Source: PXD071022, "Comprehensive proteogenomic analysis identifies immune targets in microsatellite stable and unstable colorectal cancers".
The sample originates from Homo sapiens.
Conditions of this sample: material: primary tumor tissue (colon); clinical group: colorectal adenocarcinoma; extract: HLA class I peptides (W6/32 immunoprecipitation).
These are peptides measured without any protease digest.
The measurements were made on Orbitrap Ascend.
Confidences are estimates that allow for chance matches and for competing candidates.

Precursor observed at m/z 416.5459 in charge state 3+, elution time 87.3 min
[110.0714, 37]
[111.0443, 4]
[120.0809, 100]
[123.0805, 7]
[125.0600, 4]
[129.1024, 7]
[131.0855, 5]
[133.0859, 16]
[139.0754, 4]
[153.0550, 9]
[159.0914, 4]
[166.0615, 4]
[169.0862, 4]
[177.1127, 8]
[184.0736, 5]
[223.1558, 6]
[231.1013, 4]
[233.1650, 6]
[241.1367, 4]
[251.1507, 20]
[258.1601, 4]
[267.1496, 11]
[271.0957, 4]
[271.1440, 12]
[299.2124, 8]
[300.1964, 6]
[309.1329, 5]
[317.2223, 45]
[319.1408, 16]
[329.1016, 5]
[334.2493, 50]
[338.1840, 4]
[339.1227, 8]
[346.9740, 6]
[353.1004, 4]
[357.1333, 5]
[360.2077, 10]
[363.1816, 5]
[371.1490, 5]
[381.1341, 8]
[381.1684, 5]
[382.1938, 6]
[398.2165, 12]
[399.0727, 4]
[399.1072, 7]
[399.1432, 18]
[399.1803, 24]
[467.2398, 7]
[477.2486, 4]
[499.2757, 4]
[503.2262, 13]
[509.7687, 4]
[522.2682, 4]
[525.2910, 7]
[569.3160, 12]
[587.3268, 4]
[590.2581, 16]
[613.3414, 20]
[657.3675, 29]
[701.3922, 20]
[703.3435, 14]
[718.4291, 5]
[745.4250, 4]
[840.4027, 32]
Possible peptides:
#1 FFLHLSPSHY | 99%
PTMs: none | Theoretical neutral mass: 1246.6135 Da | Mass error: +1.9 ppm | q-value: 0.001 | From protein: ER membrane protein complex subunit 1 (EMC1, Q8N766) | Residues: 291-300 | Order not shown by the fragments: P7-S8, H9-Y10
Peak annotations:
- 120.0809: immonium F
- 110.0714: immonium H
- 840.4027: y7
- 319.1408: y2
- 590.2581: y5
- 703.3435: y6
- 503.2262: y4
- 398.2165: int(FLH)
- 267.1496: a2
- 477.2486: y8++
- 338.1840: int(HLS)